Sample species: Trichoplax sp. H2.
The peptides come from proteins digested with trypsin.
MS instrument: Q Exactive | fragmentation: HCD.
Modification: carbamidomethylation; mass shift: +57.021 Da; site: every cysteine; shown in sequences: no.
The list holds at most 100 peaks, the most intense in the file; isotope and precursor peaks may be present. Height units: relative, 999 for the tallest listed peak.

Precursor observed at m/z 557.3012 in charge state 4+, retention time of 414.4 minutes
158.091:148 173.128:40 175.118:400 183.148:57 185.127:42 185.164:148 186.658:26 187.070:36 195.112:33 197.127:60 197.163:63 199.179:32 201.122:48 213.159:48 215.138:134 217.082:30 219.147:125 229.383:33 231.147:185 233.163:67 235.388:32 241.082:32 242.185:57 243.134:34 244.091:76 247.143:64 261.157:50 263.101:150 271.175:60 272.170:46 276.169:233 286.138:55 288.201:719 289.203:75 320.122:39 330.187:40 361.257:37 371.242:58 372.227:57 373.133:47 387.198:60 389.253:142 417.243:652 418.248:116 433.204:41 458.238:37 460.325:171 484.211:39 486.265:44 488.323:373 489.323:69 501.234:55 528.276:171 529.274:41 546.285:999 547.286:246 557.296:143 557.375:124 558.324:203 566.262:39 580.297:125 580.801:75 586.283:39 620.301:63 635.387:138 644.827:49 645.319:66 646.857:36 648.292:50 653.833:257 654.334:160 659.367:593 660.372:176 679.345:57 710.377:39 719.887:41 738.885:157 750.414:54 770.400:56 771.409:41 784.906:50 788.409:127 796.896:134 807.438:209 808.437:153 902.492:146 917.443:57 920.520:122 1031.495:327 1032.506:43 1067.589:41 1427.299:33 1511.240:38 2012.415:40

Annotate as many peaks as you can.
y1 (175.118) | y2 (288.201) | y3 (417.243) | y4 (546.285) | y5 (659.367) | y5++ (330.187) | y6 (788.409) | y7 (917.443) | y8 (1031.495) | y9++ (580.297) | y9+++ (387.198) | y10++ (653.833) | y11++ (710.377) | y12++ (738.885) | b2 (242.185) | b3 (389.253) | b4 (488.323) | b5 (635.387) | b6 (750.414) | b7 (807.438) | b8 (920.520) | b9 (1067.589) | b12++ (719.887) | y1-NH3 (158.091) | y2-NH3 (271.175) | y4-H2O (528.276) | y6-H2O (770.400) | y10-H2O++ (644.827) | y10-NH3++ (645.319) | b3-H2O (371.242) | b3-NH3 (372.227) | b11-NH3++ (646.857) | a3 (361.257) | a4 (460.325) | parent++++ (557.296) | int. EL-CO (215.138) | int. FV-CO (219.147) | int. IF-CO (233.163) | int. EL (243.134) | int. NE (244.091) | int. FV (247.143) | int. IF (261.157) | int. FD (263.101) | int. FK (276.169) | int. DGL (286.138) | int. FDG (320.122) | int. NEE (373.133) | int. FDGL (433.204) | y2 isotope (289.203) | y3 isotope (418.248) | b4 isotope (489.323) | y4-H2O isotope (529.274) | y4 isotope (547.286) | y9++ isotope (580.801) | y10++ isotope (654.334) | y5 isotope (660.372) | y6-H2O isotope (771.409) | b7 isotope (808.437) | y8 isotope (1032.506)

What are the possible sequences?
KIFVFDGLFKNEELEELR
Match confidence: 0.99

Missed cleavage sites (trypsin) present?
The number of missed sites is 2: after K1 and K10.

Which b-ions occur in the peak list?
b2, b3, b4, b5, b6, b7, b8, b9 and b12.

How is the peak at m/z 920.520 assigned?
The signal at m/z 920.520 corresponds to b8, namely the first 8 residues (KIFVFDGL), charge 1+.

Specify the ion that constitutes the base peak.
The signal at m/z 546.285 corresponds to y4, namely the last 4 residues (EELR), charge 1+.